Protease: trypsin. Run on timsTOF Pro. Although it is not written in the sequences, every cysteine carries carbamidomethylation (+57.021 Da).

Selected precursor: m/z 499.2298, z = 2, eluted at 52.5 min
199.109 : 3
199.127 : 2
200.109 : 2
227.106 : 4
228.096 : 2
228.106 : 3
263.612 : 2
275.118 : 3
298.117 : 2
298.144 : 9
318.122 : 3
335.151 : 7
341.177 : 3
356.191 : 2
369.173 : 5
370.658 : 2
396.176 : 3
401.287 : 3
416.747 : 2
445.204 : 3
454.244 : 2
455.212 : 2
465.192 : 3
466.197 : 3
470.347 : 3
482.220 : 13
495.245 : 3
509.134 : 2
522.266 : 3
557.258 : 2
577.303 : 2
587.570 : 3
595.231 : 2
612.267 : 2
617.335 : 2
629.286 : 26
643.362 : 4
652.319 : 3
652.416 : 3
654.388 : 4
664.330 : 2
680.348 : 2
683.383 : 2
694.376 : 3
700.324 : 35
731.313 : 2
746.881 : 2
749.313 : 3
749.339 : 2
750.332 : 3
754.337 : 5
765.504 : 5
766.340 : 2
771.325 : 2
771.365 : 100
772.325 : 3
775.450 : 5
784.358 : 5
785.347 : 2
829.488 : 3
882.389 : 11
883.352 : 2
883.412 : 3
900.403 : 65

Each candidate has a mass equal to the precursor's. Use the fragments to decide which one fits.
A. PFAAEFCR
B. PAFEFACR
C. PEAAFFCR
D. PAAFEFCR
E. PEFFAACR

Choice C (PEAAFFCR).

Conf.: almost certain, 99%
Ion assignments: 335.151 [y2], 482.220 [y3], 629.286 [y4], 700.324 [y5], 771.365 [y6], 900.403 [y7], 227.106 [b2], 298.144 [b3], 369.173 [b4], 318.122 [y2-NH3], 465.192 [y3-NH3], 612.267 [y4-NH3], 754.337 [y6-NH3], 882.389 [y7-H2O], 199.109 [a2]